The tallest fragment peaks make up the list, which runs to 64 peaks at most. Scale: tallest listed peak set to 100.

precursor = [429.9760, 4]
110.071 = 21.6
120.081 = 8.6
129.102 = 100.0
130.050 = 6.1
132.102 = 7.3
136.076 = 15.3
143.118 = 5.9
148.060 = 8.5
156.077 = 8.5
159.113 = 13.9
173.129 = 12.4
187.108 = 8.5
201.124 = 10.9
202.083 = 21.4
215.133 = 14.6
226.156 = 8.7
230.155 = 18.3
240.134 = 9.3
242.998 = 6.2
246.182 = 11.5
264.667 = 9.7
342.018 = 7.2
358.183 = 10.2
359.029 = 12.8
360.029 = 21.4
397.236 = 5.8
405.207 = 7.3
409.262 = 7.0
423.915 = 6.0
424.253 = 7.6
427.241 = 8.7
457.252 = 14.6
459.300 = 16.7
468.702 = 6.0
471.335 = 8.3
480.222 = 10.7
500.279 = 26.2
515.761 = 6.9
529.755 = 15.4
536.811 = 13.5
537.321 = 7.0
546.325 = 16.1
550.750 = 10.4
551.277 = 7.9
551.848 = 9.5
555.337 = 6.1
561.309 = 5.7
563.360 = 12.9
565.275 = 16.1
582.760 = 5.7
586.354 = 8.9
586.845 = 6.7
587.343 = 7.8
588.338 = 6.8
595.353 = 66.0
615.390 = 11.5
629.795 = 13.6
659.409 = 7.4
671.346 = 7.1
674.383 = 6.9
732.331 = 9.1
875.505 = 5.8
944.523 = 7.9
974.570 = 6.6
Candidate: AREEMDRAVAEGKRV
Reliability: 90%
Modifications: none | Calculated mass: 1715.8737 Da | Precursor mass error: +0.7 ppm | Bond coverage: 4 of 14 | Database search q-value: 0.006 | Source protein: Bifunctional coenzyme A synthase (COASY, Q13057) | Position in protein: 452-466 | Measured neutral mass: 1715.875 Da | Residues whose order the peaks leave open: A1-A8, G12-V15
Ion assignments:
230.155  y4^2
459.300  y4
565.275  b10^2
529.755  b9^2
629.795  b11^2
480.222  b8^2

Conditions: Species listed for the study: Escherichia coli and Homo sapiens. The sample: strain: A549; material: cells. No protease step here; the peptides were measured undigested. MS instrument: Orbitrap Exploris 480 | fragmentation: HCD.